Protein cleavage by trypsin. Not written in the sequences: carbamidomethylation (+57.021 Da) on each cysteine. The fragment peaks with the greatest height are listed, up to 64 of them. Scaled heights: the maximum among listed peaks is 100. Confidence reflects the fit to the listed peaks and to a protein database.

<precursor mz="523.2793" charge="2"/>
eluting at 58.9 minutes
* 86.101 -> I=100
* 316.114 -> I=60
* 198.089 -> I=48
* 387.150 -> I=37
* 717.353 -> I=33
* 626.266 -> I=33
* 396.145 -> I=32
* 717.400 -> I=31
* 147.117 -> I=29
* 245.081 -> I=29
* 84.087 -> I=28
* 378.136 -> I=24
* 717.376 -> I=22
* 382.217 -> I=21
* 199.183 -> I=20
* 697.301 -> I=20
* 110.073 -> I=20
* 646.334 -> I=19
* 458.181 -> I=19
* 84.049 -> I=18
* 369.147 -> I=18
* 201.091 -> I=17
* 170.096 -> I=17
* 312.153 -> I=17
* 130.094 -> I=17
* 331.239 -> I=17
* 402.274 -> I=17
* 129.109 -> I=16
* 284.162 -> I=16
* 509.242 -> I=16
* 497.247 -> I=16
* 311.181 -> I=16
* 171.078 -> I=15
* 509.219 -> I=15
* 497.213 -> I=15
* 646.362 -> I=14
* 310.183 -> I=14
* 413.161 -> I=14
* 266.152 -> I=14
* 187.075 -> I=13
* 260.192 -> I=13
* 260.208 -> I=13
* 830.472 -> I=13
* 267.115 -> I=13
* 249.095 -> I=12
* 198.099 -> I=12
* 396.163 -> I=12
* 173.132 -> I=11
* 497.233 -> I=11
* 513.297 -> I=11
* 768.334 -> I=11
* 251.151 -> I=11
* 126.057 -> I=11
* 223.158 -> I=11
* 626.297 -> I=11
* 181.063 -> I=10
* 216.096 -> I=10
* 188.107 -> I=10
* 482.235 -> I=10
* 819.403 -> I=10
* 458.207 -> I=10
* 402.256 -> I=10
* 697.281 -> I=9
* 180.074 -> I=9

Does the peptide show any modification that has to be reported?
Negative.

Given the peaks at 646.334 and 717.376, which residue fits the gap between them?
They sit 71.042 apart, and that matches alanine (A) (residue mass 71.037).

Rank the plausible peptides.
QSIADEAALK 99%

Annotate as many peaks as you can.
{"331.239": "y3", "402.274": "y4", "646.334": "y6", "717.376": "y7", "830.472": "y8", "216.096": "b2", "513.297": "y5-H2O", "198.089": "b2-H2O", "312.153": "b3-NH3", "497.233": "b5-H2O", "626.266": "b6-H2O", "697.301": "b7-H2O"}

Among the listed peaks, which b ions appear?
b2.